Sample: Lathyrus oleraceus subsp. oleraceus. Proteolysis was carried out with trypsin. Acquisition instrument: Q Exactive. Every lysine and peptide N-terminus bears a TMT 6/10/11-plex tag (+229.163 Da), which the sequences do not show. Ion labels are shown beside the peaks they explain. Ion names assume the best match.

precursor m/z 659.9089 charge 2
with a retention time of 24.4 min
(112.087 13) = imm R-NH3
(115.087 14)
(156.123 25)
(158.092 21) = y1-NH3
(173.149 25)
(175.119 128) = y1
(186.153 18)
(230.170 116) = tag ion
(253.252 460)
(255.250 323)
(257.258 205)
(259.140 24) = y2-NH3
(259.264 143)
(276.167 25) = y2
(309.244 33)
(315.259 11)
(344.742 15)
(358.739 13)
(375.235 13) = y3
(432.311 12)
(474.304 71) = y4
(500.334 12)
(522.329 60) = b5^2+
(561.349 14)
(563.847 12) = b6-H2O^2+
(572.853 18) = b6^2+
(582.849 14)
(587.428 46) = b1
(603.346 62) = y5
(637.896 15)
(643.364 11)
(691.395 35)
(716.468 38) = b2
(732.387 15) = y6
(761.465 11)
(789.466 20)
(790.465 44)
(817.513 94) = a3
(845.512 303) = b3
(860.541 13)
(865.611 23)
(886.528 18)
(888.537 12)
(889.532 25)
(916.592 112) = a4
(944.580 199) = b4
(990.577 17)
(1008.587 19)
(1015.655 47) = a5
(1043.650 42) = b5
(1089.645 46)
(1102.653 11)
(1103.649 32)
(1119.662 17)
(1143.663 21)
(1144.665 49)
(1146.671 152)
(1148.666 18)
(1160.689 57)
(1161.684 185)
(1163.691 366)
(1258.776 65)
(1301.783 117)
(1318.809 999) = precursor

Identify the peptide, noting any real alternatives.
#1 KEEVVTR [confident]

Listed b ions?
b1, b2, b3, b4, b5 and b6.

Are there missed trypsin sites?
1, C-terminal to K1.

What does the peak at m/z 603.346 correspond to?
m/z 603.346 is y5: the last 5 residues (EVVTR), charge 1+.

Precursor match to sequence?
By calculation the m/z is 659.9084, which means an error of +0.8 ppm.